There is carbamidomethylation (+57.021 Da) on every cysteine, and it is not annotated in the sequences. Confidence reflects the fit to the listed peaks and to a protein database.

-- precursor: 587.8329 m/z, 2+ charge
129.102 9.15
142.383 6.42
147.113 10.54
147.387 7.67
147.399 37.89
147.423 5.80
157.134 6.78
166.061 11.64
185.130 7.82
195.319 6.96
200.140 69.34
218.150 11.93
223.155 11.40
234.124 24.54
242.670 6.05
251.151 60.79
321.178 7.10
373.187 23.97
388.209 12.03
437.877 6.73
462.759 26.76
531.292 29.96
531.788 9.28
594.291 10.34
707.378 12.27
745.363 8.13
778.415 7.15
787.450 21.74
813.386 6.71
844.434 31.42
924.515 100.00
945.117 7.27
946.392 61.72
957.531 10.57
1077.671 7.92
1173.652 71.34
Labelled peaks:
- 147.113: y1 +K
- 218.150: y2 +A
- 787.450: y7
- 924.515: y8 +H
- 462.759: y8^2
- 531.292: y9^2 +H
- 251.151: b2 +LH
- 388.209: b3 +H
- 745.363: b6 +LED
- 373.187: b6^2
- 844.434: b7 +V
- 129.102: y1-H2O
- 200.140: y2-H2O
- 223.155: a2
- 157.134: IA-CO internal
- 185.130: IA internal
Matches: {"LHHLEDVIAK": "99%"}
Molecular formula: C53H87N15O15
Mass error: +0.5 ppm
Matched intensity: 58%
Bond coverage: 7 of 9
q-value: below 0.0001
Protein match: F-box only protein 21-like (LOC113508012, A0A7E5X2Z7)
Residues: 538-547
Organism: Trichoplusia ni
Measured neutral mass: 1173.651 Da

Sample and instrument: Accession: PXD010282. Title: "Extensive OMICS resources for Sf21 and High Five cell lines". The study's record names Spodoptera frugiperda and Trichoplusia ni. Sample details: strain: High Five; material: cells; extract: tryptic peptides, high pH reversed-phase prefractionated; method: MaxQuant Andromeda peak list, HCD FTMS. The peptides come from proteins digested with trypsin. Charge deconvolution was applied to those fragments whose charge was readable.